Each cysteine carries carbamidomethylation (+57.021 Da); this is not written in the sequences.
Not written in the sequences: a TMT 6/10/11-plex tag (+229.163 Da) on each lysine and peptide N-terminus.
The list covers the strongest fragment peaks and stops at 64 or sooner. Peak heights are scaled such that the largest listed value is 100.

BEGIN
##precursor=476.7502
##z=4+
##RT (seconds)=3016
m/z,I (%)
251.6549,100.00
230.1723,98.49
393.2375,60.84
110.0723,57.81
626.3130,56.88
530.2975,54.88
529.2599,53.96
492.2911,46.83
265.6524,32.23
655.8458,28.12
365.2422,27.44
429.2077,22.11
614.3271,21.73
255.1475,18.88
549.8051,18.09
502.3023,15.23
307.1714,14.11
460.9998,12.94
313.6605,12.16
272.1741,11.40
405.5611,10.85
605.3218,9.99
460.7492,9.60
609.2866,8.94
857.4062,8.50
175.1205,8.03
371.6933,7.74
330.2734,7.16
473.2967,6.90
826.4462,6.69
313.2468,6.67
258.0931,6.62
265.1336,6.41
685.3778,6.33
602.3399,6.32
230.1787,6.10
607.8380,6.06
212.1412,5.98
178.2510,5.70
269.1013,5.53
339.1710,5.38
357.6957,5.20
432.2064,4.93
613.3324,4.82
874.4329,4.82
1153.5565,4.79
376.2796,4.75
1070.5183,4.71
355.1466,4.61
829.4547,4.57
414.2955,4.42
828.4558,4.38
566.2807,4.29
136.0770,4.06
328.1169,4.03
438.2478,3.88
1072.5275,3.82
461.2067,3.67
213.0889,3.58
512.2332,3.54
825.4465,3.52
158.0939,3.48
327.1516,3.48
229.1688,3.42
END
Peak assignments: 175.1205 (y1); 272.1741 (y2); 432.2064 (y3); 529.2599 (y4); 265.1336 (y4 2+); 626.3130 (y5); 313.6605 (y5 2+); 492.2911 (y6 2+); 549.8051 (y7 2+); 614.3271 (y8 2+); 393.2375 (b1); 530.2975 (b2); 265.6524 (b2 2+); 339.1710 (b3 2+); 461.2067 (b5 2+); 158.0939 (y1-NH3); 255.1475 (y2-NH3); 512.2332 (y4-NH3); 609.2866 (y5-NH3); 605.3218 (y8-H2O 2+); 613.3324 (b3-CH4SO); 857.4062 (b5-CH4SO); 365.2422 (a1); 502.3023 (a2); 460.7492 (p-CH4SO 4+); 258.0931 (internal PC); 355.1466 (internal PPC); 473.2967 (internal DK); 602.3399 (internal EDK); 110.0723 (H immonium); 136.0770 (Y immonium); 230.1723 (intact tag); 460.9998 (p-CH4SO 4+ M+1)
Assignment: YHM[+15.9949]EDKPPCPR
Confidence: confident
Mods: oxidation on M3; Molecular formula: C77[13C]8H132N20[15N]2O23S2; Precursor error: +12.1 ppm; Share of listed intensity explained: 70%; From protein: 2-hydroxyglutaryl-CoA dehydratase D-component (Dhaf_1101, B8FZT7); Residues: 287-297; Measured neutral mass: 1902.972 Da

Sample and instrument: The sample material stems from Desulfitobacterium hafniense DCB-2. Sample details: strain: DCB-2; material: cells; extract: OFF-Gel peptide fraction; fraction: 09. Digest: trypsin. These are HCD spectra acquired on Orbitrap Fusion Lumos.